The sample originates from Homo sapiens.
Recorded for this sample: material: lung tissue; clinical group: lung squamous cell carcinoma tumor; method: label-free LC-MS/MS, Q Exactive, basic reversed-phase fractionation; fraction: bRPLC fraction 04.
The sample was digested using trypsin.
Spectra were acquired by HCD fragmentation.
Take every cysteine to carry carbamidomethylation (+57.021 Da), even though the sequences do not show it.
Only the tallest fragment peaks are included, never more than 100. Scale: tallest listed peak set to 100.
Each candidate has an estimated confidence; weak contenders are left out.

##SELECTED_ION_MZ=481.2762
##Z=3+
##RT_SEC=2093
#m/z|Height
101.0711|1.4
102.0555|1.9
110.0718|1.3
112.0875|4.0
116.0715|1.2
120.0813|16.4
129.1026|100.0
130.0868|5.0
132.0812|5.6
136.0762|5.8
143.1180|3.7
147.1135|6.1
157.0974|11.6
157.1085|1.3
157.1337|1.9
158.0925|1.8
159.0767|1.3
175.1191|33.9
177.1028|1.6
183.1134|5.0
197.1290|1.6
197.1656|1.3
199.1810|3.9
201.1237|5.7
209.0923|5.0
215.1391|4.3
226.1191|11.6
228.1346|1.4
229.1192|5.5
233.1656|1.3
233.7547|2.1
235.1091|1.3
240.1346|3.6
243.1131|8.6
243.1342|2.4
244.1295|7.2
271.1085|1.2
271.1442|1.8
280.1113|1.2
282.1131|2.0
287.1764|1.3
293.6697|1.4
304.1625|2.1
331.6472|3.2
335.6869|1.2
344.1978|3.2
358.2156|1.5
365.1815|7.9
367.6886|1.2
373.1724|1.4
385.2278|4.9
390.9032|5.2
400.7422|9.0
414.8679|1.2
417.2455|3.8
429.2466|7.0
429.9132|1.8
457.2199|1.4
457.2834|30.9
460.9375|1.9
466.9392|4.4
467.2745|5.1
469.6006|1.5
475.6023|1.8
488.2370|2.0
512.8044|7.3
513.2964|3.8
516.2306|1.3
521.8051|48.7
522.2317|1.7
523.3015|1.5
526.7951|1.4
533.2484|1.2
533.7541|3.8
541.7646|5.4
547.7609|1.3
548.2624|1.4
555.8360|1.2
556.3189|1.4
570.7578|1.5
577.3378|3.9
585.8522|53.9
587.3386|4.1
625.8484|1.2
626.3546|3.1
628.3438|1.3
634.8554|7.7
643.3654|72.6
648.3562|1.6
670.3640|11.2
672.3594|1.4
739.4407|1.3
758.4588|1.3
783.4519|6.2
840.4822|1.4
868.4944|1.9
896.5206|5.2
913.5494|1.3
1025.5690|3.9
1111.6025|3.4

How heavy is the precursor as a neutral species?
Neutral mass: 1440.807 Da; formula: (m/z − 1.00728) × 3.

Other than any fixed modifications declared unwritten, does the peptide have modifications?
Yes, list carbamylation on the N-terminus.

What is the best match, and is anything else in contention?
[Carbamyl]-IDKELINRIER
Chance of being right: 0.99
Alternatives: none found

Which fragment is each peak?
imm E 102.0555
imm R-NH3 112.0875
a1+ 129.1026
b1+ 157.0974
y1-H2O+ 157.1085
y1-NH3+ 158.0925
y1+ 175.1191
internal EL-CO 215.1391
internal IN 228.1346
internal EL 243.1342
a2+ 244.1295
y4++ 287.1764
y2+ 304.1625
y5-NH3++ 335.6869
y5++ 344.1978
internal DKE 373.1724
y9+++ 390.9032
y6++ 400.7422
y3+ 417.2455
y10+++ 429.2466
y7++ 457.2834
p-NH3+++ 475.6023
y8-H2O++ 512.8044
b8++ 513.2964
y8++ 521.8051
y4-NH3+ 556.3189
y9-NH3++ 577.3378
y9++ 585.8522
b10-NH3++ 625.8484
y10-NH3++ 634.8554
y10++ 643.3654
y5-NH3+ 670.3640
y6-NH3+ 783.4519
y7+ 913.5494
b8+ 1025.5690